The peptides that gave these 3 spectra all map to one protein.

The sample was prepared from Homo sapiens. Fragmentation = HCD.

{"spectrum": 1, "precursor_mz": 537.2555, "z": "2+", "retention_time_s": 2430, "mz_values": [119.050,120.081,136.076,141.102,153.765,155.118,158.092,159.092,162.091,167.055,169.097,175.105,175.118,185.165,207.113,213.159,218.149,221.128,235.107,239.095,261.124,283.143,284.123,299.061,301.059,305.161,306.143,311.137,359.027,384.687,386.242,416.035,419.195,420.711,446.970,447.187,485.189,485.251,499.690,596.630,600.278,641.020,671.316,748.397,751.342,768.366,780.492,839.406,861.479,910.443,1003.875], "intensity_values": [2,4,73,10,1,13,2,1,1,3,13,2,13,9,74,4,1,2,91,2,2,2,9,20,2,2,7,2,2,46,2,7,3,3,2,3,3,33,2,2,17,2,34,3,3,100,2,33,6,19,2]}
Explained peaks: y1 +R = 175.118, y3 +YF = 485.251, y4 +D = 600.278, y5 +A = 671.316, y6 +P = 768.366, y6++ = 384.687, y7 +A = 839.406, y8 +A = 910.443, b2 +YA = 235.107, b3 +A = 306.143, y1-NH3 = 158.092, y2-NH3 = 305.161, y6-NH3 = 751.342, a2 = 207.113, int AP-CO = 141.102, int AP = 169.097, int YF-CO = 283.143, int PAD = 284.123, int YF = 311.137, int PADY = 447.187, immonium F = 120.081, immonium Y = 136.076
Proposed peptide: YAAPADYFR
P(correct): 0.99
Close rivals: nothing close

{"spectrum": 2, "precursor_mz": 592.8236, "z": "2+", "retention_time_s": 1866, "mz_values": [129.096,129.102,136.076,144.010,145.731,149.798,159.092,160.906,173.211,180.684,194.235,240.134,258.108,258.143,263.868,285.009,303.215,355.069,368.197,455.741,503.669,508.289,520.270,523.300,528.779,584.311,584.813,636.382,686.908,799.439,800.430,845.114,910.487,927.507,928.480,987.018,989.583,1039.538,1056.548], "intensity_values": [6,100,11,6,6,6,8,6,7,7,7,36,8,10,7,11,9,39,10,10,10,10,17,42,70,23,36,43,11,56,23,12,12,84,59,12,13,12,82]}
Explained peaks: y2 +RK = 303.215, y4 +GY = 523.300, y5 +L = 636.382, y6 +Y = 799.439, y7 +Q = 927.507, y8 +E = 1056.548, y8++ = 528.779, b2 +KE = 258.143, y1-H2O = 129.102, y7-NH3 = 910.487, y7-NH3++ = 455.741, y8-NH3++ = 520.270, b2-H2O = 240.134, b3-H2O = 368.197, precursor-NH3++ = 584.311, int EQ = 258.108, immonium Y = 136.076
Proposed peptide: KEQYLGYRK
P(correct): 0.99
Close rivals: nothing close

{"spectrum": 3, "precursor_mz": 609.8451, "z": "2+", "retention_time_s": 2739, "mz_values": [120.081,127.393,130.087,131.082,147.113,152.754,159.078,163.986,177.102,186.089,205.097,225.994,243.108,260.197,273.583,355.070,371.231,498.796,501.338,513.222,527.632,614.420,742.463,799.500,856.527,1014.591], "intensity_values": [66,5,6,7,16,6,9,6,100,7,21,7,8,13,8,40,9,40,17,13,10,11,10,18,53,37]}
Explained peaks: y1 +K = 147.113, y2 +L = 260.197, y4 +LQ = 501.338, y5 +L = 614.420, y7 +GQ = 799.500, y8 +G = 856.527, y10 +GT = 1014.591, b2 +GF = 205.097, y1-NH3 = 130.087, y3-NH3 = 371.231, y10-H2O++ = 498.796, a2 = 177.102, int GT-CO = 131.082, int GT = 159.078, int GQ = 186.089, int GGQ = 243.108, immonium F = 120.081
Proposed peptide: GFGTGGQLLQLK
P(correct): 0.99
Close rivals: nothing close

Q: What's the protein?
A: Nucleoporin p58/p45 (NUP58, Q9BVL2).

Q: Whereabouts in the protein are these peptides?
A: YAAPADYFR (339-347), KEQYLGYRK (414-422), GFGTGGQLLQLK (577-588).

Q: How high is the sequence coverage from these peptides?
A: Covered: 30 of 599 residues = 5%.